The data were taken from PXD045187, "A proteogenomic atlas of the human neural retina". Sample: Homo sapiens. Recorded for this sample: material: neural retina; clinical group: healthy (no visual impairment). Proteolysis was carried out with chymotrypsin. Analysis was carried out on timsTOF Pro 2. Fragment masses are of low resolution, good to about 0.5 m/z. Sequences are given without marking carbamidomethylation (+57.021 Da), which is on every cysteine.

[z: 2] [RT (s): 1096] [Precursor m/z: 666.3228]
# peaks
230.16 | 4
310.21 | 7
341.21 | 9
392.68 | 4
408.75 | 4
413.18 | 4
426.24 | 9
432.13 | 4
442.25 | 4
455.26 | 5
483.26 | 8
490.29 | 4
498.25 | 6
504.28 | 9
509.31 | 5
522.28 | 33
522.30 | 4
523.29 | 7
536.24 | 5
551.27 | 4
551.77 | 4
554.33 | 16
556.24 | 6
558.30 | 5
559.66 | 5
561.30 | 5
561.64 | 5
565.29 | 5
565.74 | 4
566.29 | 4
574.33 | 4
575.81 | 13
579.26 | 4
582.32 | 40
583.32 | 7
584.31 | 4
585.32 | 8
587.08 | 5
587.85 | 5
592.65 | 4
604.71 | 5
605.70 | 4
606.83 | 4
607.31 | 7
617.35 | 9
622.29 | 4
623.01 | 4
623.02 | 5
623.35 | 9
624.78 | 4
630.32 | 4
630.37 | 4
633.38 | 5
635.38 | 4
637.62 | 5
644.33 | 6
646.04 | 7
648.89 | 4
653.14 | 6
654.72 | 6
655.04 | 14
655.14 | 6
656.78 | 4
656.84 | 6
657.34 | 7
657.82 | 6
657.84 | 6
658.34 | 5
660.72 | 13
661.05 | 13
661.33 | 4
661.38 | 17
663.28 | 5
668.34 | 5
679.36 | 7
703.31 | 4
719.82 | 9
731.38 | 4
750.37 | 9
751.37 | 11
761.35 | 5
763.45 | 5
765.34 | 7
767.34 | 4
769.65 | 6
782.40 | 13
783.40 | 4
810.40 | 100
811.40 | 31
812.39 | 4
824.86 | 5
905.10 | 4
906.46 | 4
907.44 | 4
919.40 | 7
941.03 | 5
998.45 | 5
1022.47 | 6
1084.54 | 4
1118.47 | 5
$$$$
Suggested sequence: GRPDGVPMPDKY
Assignment confidence: 99%
Close rivals: none
Elemental formula: C58H90N16O18S
Theoretical neutral mass: 1330.6340 Da
Intensity explained: 45%
Cleavages seen: 9 of 11
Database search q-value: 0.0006
Stretches of unproven order: G1-R2, P3-D4
Ions assigned:
m/z 310.21: y2+
m/z 522.28: y4+
m/z 750.37: y6+
m/z 906.46: y8+
m/z 1118.47: y10+
m/z 426.24: b4+
m/z 483.26: b5+
m/z 582.32: b6+
m/z 679.36: b7+
m/z 810.40: b8+
m/z 907.44: b9+
m/z 1022.47: b10+
m/z 575.81: b11++
m/z 504.28: y4-H2O+
m/z 565.29: b6-NH3+
m/z 661.38: b7-H2O+
m/z 455.26: a5+
m/z 554.33: a6+
m/z 782.40: a8+
m/z 583.32: b6+ isotope
m/z 811.40: b8+ isotope